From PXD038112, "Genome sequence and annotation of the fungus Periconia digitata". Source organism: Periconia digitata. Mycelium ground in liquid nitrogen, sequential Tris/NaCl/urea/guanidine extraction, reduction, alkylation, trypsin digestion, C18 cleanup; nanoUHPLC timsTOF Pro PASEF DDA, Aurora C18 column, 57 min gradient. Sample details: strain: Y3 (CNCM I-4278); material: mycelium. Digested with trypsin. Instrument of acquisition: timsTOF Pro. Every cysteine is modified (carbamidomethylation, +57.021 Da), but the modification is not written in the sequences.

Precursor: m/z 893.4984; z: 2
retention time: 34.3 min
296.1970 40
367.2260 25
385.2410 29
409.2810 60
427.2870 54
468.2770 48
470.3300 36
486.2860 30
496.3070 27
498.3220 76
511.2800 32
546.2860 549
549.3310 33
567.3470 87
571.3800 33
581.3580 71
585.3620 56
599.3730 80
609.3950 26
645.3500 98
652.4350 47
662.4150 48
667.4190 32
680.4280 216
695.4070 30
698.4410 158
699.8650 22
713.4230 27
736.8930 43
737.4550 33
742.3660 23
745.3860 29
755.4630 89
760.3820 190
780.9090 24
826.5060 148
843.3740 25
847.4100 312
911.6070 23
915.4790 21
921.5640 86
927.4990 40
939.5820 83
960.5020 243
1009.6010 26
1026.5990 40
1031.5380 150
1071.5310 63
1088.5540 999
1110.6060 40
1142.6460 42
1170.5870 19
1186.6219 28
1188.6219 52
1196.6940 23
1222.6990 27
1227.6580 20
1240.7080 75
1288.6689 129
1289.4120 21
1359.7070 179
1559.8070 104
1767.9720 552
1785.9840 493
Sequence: LISIATVGALSDVPSNTK
Probability: 99%
Mods: none
Precursor error: -3.4 ppm
Bonds covered: 12 of 17
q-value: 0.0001
Source protein: Uncharacterized protein (PDIGIT_LOCUS3147, A0A9W4XM44)
Organism: Periconia digitata
Specificity: one end was not made by the enzyme
Peak labels:
| m/z | ion |
|---|---|
| 296.1970 | b3-H2O |
| 385.2410 | ISIA internal |
| 409.2810 | b4-H2O |
| 427.2870 | b4 |
| 470.3300 | a5 |
| 498.3220 | b5 |
| 546.2860 | y5 |
| 571.3800 | a6 |
| 581.3580 | b6-H2O |
| 599.3730 | b6 |
| 645.3500 | y6 |
| 680.4280 | b7-H2O |
| 698.4410 | b7 |
| 736.8930 | y15 2+ |
| 737.4550 | b8-H2O |
| 742.3660 | y7-H2O |
| 755.4630 | b8 |
| 760.3820 | y7 |
| 826.5060 | b9 |
| 847.4100 | y8 |
| 921.5640 | b10-H2O |
| 939.5820 | b10 |
| 960.5020 | y9 |
| 1026.5990 | b11 |
| 1031.5380 | y10 |
| 1071.5310 | y11-NH3 |
| 1088.5540 | y11 |
| 1170.5870 | y12-NH3 |
| 1222.6990 | b13-H2O |
| 1240.7080 | b13 |
| 1288.6689 | y13 |
| 1359.7070 | y14 |
| 1559.8070 | y16 |
| 1785.9840 | p |